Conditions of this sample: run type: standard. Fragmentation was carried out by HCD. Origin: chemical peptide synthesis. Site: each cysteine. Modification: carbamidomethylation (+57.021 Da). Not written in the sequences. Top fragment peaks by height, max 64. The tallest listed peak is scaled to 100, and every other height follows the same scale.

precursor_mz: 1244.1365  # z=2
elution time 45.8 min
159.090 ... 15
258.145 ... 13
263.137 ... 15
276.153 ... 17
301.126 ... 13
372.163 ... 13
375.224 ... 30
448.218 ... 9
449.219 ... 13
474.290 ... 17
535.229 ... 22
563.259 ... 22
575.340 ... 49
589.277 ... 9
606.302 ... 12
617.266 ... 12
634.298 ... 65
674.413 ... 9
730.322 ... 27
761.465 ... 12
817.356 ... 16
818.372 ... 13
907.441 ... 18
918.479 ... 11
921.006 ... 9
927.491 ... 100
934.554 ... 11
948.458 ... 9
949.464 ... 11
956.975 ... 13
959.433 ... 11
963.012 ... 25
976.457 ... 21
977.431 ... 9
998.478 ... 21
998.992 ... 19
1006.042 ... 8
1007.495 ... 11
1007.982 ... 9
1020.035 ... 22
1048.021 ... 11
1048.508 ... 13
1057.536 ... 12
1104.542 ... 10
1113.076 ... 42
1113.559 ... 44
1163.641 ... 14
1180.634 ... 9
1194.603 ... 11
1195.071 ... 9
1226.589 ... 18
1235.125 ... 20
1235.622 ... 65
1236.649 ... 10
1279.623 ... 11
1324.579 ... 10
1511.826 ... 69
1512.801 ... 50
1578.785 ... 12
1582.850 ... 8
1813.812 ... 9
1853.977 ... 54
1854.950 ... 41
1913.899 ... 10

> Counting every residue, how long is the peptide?
Its length is 22 residues.

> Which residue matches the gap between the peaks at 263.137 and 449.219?
The gap equals 186.082 and corresponds to tryptophan (W), which has a residue mass of 186.079.

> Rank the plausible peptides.
VYWNAPSSAPNHTQFLVTVVEK (confident, 99%)

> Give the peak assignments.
[(159.090, "imm. W"), (258.145, "y2-H2O"), (263.137, "b2"), (276.153, "y2"), (375.224, "y3"), (449.219, "b3"), (474.290, "y4"), (535.229, "int(YWNA)"), (563.259, "b4"), (575.340, "y5"), (606.302, "a5"), (617.266, "b5-NH3"), (634.298, "b5"), (674.413, "y6"), (818.372, "b7"), (907.441, "b16^2"), (918.479, "y17-H2O^2"), (927.491, "y17^2"), (934.554, "y8"), (948.458, "b17-NH3^2"), (956.975, "b17^2"), (959.433, "b9-NH3"), (963.012, "y18^2"), (976.457, "b9"), (998.478, "b18-H2O^2"), (998.992, "b18-NH3^2"), (1007.495, "b18^2"), (1020.035, "y19^2"), (1048.021, "b19-H2O^2"), (1048.508, "b19-NH3^2"), (1104.542, "y20-NH3^2"), (1113.076, "y20^2"), (1194.603, "y21^2"), (1235.125, "prec-H2O^2"), (1235.622, "prec-NH3^2"), (1511.826, "y13"), (1582.850, "y14"), (1853.977, "y17")]

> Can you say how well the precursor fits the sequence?
The calculated m/z comes out at 1244.1370, for an error of -0.4 ppm.

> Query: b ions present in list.
b2, b3, b4, b5, b7, b9, b16, b17 and b18.

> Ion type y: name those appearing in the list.
y2, y3, y4, y5, y6, y8, y13, y14, y17, y18, y19, y20 and y21.